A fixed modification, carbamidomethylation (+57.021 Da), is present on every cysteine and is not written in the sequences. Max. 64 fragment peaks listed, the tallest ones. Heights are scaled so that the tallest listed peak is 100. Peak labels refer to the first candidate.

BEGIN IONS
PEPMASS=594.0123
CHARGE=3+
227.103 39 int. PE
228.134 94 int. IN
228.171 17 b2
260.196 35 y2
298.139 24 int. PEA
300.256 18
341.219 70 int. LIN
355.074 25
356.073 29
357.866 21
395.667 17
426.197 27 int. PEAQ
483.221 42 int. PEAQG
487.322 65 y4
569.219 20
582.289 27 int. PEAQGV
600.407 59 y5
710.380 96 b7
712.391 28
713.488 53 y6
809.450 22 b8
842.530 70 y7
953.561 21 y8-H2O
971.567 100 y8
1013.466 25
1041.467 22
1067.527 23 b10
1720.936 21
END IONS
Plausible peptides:
1) KVPEAQGVEELINLIK (prob. 99%)
Molecular formula: C80H138N20O25
Precursor mass error: +0.5 ppm
Explained intensity: 80%
Bonds covered: 8 of 15
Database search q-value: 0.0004
Observed mass: 1779.015 Da
Residues whose order the peaks leave open: K1-V2, P3-G7, N13-L14, I15-K16

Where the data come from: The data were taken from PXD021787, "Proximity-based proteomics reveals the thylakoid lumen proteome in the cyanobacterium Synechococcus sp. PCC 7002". The study's record names Synechococcus sp. and Picosynechococcus sp. PCC 7002. Conditions of this sample: strain: PCC 7002; material: cells; medium: A+ medium, 37 °C, continuous light; treatment: biotin-phenol 2.5 mM 30 min then H2O2 10 mM 1 min (APEX2 labelling); extract: streptavidin enrichment of biotinylated proteins, on-bead trypsin digest. Digestion of the proteins employed trypsin. The instrument used was Q Exactive HF-X. These are deconvoluted peaks, so an ion of higher charge, the precursor included, can appear at its 1+ m/z.